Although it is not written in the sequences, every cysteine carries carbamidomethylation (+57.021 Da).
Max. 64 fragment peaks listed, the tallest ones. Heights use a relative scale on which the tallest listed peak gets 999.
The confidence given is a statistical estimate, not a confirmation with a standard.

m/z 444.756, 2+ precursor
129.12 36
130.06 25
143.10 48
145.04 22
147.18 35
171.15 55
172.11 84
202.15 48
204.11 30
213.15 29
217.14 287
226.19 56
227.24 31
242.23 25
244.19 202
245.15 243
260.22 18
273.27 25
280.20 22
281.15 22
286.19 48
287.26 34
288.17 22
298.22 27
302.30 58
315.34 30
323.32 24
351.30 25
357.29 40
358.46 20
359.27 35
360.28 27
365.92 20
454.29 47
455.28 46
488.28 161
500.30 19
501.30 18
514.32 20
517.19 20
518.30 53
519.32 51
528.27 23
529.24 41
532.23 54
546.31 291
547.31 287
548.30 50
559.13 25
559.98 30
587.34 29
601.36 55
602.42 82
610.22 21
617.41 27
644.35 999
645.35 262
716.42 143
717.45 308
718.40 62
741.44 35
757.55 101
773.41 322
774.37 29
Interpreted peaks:
217.14 a2
226.19 y2-H2O
244.19 y2
245.15 b2
302.30 b3
357.29 y3
488.28 y4
514.32 b5-H2O
532.23 b5
587.34 y5
644.35 y6
645.35 b6
757.55 y7
773.41 b7
774.37 b7 M+1
Call: MIGVMIKP (very strong)
Modifications: none | Formula: C40H73N9O9S2 | Theoretical neutral mass: 887.4973 Da | Explained intensity: 52% | Bonds covered: 7 of 7 | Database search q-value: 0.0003

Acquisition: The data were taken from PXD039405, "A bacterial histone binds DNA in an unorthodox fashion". Experimental condition: organism: Bdellovibrio bacteriovorus; material: cells; extract: sucrose gradient top fraction (soluble cytosolic proteins); method: LTQ Orbitrap Velos, CID, 120 min stepped gradient. The proteins had been digested by trypsin. The experiment used CID for fragmentation. Expect fragment mass errors of up to 0.5 m/z.